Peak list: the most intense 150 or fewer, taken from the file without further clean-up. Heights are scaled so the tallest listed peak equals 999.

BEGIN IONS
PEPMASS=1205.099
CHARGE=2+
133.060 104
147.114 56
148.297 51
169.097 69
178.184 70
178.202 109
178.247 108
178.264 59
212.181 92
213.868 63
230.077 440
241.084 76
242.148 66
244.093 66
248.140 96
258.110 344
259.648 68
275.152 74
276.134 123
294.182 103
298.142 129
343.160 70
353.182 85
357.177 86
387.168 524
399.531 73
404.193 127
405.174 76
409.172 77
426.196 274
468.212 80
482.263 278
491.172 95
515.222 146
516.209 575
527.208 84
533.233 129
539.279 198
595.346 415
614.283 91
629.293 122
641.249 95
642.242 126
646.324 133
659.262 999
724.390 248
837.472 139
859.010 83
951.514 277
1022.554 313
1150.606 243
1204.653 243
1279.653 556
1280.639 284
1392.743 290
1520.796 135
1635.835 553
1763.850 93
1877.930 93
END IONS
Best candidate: QFQELQDQIEQANLELSTFK 99%
Modified residues: none
Monoisotopic mass: 2408.1860 Da
Intensity explained: 57%
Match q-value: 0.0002
Observed mass: 2408.183 Da
Peak assignments:
* 516.21 = b4-NH3
* 1279.65 = y11
* 1635.84 = y14
* 387.17 = b3-NH3
* 595.35 = y5
* 258.11 = QE internal
* 1022.55 = y9
* 1392.74 = y12
* 482.26 = y4
* 951.51 = y8
* 724.39 = y6
* 1150.61 = y10
* 515.22 = b4-H2O
* 837.47 = y7
* 1520.80 = y13
* 646.32 = b5
* 533.23 = b4
* 404.19 = b3
* 276.13 = b2
* 629.29 = b5-NH3
* 294.18 = y2
* 248.14 = a2
* 357.18 = LQD internal
* 405.17 = FQE internal
* 244.09 = QD internal
* 242.15 = LQ internal
* 147.11 = y1

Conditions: The study covers Spodoptera frugiperda and Trichoplusia ni. Recorded for this sample: strain: High Five; material: cells; extract: tryptic peptides, high pH reversed-phase prefractionated; method: MaxQuant Andromeda peak list, HCD FTMS. Digested with trypsin. Fragments with a clear isotope pattern were recalculated as singly charged ions.